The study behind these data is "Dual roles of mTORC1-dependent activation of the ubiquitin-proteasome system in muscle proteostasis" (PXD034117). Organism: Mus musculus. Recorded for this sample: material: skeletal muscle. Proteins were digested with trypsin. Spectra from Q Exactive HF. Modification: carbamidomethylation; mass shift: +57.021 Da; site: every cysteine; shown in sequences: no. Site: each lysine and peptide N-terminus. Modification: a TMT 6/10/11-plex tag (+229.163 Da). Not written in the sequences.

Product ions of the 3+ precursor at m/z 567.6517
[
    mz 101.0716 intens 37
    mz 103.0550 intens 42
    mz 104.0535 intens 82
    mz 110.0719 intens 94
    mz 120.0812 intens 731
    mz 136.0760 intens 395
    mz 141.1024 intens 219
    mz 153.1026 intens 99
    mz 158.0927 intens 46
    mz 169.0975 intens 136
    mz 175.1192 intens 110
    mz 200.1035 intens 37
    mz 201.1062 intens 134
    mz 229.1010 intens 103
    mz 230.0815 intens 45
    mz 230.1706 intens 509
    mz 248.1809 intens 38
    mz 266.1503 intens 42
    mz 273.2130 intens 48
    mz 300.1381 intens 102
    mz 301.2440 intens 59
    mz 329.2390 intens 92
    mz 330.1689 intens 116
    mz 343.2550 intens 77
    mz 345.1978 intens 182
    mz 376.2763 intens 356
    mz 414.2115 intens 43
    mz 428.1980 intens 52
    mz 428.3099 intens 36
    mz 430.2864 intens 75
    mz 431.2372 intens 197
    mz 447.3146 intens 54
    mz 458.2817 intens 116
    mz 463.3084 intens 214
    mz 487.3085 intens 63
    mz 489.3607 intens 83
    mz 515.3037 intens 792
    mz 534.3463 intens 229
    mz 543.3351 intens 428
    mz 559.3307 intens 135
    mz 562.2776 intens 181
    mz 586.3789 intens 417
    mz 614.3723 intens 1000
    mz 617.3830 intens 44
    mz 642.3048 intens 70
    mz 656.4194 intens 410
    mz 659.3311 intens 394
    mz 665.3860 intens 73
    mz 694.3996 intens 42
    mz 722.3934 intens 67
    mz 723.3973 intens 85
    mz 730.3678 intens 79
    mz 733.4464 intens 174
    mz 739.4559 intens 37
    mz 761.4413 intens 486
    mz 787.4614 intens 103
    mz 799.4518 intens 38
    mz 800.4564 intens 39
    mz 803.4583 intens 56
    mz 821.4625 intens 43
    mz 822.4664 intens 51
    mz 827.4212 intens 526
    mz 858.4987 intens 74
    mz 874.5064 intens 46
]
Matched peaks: 175.1192 -> y1 +R, 431.2372 -> y4 +AQG, 562.2776 -> y5 +M, 659.3311 -> y6 +P, 330.1689 -> y6²⁺, 730.3678 -> y7 +A, 827.4212 -> y8 +P, 414.2115 -> y8²⁺, 345.1978 -> b1 +D, 458.2817 -> b2 +L, 515.3037 -> b3 +G, 614.3723 -> b4 +V, 761.4413 -> b5 +F, 158.0927 -> y1-NH3, 642.3048 -> y6-NH3, 430.2864 -> a2, 487.3085 -> a3, 586.3789 -> a4, 733.4464 -> a5, 141.1024 -> int PA-CO, 169.0975 -> int PA, 200.1035 -> int AQ, 201.1062 -> int PM-CO, 229.1010 -> int PM, 266.1503 -> int PAP, 300.1381 -> int APM, 428.1980 -> int PMAQ, 101.0716 -> imm. Q, 104.0535 -> imm. M, 120.0812 -> imm. F, 230.1706 -> whole tag
Matches:
1. DLGVFIPAPMAQGR (99%)
Elemental formula: C74[13C]4H126N19[15N]O20S
Precursor error: +2.9 ppm
Intensity explained: 66%
Protein match: Eukaryotic translation initiation factor 4 gamma 2 (Eif4g2, Q62448)
Position in protein: 333-346
Species: Mus musculus
Observed mass: 1699.933 Da